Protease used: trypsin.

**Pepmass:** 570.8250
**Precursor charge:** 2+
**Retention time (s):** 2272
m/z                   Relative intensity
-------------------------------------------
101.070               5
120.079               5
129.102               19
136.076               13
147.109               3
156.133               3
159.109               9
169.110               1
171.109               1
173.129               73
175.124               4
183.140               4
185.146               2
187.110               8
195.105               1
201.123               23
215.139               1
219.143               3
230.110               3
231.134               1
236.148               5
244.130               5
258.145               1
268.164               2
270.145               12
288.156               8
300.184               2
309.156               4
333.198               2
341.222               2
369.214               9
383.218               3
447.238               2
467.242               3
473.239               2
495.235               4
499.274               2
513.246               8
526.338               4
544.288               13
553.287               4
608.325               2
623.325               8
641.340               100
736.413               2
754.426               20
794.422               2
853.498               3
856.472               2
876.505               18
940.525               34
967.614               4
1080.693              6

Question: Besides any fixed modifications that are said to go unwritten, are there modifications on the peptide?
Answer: None.

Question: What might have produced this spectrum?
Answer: {"TVSVLPPNWK": 0.99}

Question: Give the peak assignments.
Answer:
- y1-H2O, 129.10
- a2, 173.13
- internal VS, 187.11
- b2, 201.12
- b3-H2O, 270.15
- b3, 288.16
- internal PPN, 309.16
- b4-H2O, 369.21
- y3, 447.24
- internal PPNW, 495.24
- y4, 544.29
- y5, 641.34
- y6, 754.43
- y7, 853.50
- y8, 940.53

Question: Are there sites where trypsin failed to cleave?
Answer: No missed sites.

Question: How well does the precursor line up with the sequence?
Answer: The m/z calculates to 570.8242, so the error is +1.4 ppm.

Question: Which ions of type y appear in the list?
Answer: y3, y4, y5, y6, y7 and y8.

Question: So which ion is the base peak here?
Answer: m/z 641.340: y5, the last 5 residues (PPNWK), charge 1+.